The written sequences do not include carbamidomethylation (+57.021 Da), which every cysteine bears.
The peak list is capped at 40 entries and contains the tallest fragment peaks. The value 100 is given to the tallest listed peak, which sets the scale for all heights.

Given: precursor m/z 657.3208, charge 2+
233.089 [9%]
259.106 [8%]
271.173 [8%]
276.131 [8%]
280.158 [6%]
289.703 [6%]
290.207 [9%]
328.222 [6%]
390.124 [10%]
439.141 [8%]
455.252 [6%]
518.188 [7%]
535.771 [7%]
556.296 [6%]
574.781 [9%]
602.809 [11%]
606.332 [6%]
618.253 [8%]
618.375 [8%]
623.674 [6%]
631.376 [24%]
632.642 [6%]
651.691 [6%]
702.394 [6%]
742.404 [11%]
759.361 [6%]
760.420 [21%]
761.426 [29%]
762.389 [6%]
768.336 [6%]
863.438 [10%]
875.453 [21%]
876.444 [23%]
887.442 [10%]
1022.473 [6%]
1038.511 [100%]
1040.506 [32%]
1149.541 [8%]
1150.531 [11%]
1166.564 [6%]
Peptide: FQYDEETLLR
Confidence: almost certain
Modified residues: none
Elemental formula: C59H88N14O20
Theoretical neutral mass: 1312.6299 Da
Precursor error: -2.2 ppm
Explained intensity: 46%
Bonds covered: 5 of 9
Precursor neutral mass: 1312.627 Da
Assigned peaks:
- 631.376: y5+
- 760.420: y6+
- 875.453: y7+
- 1038.511: y8+
- 1166.564: y9+
- 276.131: b2+
- 271.173: y2-NH3+
- 742.404: y6-H2O+
- 1149.541: y9-NH3+
- 574.781: y9-H2O++
- 259.106: b2-NH3+
- 328.222: int. TLL

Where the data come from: Material from Mus musculus was analysed. The sample: material: sperm from caudal epididymis; time: 8 weeks old; multiplexed genotypes: Tmem232 knockout and wild type. Proteolytic enzyme: trypsin. Data acquired on timsTOF Pro. Fragments with a clear isotope pattern were recalculated as singly charged ions.